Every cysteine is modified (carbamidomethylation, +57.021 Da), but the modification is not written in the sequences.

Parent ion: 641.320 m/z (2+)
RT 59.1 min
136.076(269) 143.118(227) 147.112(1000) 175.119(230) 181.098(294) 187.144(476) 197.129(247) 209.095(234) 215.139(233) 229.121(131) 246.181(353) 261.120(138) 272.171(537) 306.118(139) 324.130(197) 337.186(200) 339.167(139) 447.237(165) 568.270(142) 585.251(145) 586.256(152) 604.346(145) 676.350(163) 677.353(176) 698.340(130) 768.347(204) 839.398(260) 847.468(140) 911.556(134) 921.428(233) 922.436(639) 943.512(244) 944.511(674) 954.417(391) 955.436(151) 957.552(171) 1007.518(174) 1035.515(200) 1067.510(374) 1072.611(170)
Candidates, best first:
1. ITLDAAETYER (confidence 99%)
Mods: none
Calculated monoisotopic mass: 1280.6248 Da
Bonds covered: 6 of 10
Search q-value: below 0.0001
Protein: Replication-associated recombination protein A (ycaJ, Q1LQJ6)
Fragment matches:
136.076  immonium Y
175.119  y1
187.144  a2
197.129  b2-H2O
215.139  b2
568.270  y4
768.347  y6
839.398  y7
954.417  y8
1067.510  y9

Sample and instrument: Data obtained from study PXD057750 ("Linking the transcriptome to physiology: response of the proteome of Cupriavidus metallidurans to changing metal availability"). Sample organism: Cupriavidus metallidurans CH34. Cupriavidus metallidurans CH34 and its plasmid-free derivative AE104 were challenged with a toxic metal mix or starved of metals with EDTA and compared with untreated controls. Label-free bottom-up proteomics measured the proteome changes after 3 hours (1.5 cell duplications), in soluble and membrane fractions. Sample conditions: medium: Tris-buffered mineral salt medium with sodium gluconate. Digestion of the proteins employed trypsin. The measurements used Orbitrap Exploris 480 as the mass spectrometer and HCD for fragmentation.